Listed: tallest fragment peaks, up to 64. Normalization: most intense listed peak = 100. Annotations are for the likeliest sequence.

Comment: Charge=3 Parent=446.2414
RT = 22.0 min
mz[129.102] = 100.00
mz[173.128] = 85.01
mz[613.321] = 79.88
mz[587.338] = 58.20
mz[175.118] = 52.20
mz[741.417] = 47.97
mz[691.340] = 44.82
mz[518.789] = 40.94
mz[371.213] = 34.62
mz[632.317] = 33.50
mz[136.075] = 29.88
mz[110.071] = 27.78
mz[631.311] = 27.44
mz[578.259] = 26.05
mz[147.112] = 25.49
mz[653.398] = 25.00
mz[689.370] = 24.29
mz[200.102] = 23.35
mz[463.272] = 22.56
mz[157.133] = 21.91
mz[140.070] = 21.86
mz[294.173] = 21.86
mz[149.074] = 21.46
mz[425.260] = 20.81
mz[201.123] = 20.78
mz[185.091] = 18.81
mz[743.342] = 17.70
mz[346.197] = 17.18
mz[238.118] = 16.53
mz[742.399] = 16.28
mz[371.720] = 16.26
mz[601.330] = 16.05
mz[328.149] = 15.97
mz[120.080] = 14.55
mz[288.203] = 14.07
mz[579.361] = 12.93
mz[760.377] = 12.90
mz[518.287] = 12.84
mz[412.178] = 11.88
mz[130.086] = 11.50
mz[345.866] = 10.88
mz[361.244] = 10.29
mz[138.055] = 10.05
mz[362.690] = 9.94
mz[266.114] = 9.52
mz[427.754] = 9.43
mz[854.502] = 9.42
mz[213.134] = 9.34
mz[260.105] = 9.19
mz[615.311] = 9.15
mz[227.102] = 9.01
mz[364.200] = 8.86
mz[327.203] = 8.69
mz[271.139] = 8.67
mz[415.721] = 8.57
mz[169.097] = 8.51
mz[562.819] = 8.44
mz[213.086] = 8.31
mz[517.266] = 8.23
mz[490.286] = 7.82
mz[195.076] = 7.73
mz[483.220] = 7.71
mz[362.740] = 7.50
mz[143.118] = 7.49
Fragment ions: y1 (175.118), y2 (288.203), y3 (425.260), y3^2 (213.134), y5 (613.321), y6 (741.417), y6^2 (371.213), y7 (854.502), y7^2 (427.754), y8^2 (463.272), y10^2 (562.819), b2 (213.086), b4 (412.178), b5 (483.220), y9-NH3^2 (518.789), b2-H2O (195.076), b3-H2O (266.114), a2 (185.091), int(AQA) (271.139), immonium H (110.071)
Proposed sequence: (pyro)-ETAQAIKGMHIR
ID confidence: 70%
Other contenders: none found
Neutral mass: 1335.702 Da

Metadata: The sample comes from Homo sapiens. Conditions of this sample: strain: A549; material: cell lysate immunoprecipitate; genotype: FGFR3 overexpression; extract: anti-FLAG immunoprecipitation. Digestion was done with trypsin. Fragmentation was carried out by HCD, with Orbitrap Exploris 480 as the instrument.